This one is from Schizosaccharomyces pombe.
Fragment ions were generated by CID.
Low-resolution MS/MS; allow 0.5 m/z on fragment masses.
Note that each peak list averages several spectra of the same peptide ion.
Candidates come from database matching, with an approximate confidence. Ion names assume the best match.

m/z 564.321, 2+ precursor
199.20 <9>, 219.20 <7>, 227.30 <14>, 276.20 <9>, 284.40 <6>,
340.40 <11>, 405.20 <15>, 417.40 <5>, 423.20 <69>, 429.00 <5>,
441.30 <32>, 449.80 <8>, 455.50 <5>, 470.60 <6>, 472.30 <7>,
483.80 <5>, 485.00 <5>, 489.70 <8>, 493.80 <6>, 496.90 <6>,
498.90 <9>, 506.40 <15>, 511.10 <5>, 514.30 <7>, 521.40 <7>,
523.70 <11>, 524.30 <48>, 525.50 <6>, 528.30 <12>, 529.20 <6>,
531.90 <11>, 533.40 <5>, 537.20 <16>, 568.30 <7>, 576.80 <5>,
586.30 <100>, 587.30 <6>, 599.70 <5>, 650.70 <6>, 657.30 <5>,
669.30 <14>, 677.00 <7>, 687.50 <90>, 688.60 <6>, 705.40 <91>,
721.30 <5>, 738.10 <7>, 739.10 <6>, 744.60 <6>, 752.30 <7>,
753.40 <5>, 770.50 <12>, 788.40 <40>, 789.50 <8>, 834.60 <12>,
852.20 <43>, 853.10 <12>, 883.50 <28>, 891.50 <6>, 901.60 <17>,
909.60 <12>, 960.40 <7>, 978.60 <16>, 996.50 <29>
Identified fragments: y2 +SL at 219.20 | y3 +G at 276.20 | y4 +F at 423.20 | y5 +Y at 586.30 | y6 +T at 687.50 | y7 +T at 788.40 | y8 +L at 901.60 | b2 +LI at 227.30 | b3 +L at 340.40 | b4 +T at 441.30 | b6 +TY at 705.40 | b8 +FG at 909.60 | b9 +S at 996.50 | y4-H2O at 405.20 | y5-H2O at 568.30 | y6-H2O at 669.30 | y8-H2O at 883.50 | b5-H2O at 524.30 | b7-H2O at 834.60 | b8-H2O at 891.50 | b9-H2O at 978.60 | a2 at 199.20 | y5 M+1 at 587.30 | y6 M+1 at 688.60 | y7 M+1 at 789.50
Peptide: LILTTYFGSL [confident, 99%]
PTMs: none | Calculated mass: 1126.6274 Da | Backbone bonds with an ion: 8 of 9 | Protein: Probable 5-methyltetrahydropteroyltriglutamate--homocysteine methyltransferase (met26, Q9UT19) | Residues: 243-252 | Species: Schizosaccharomyces pombe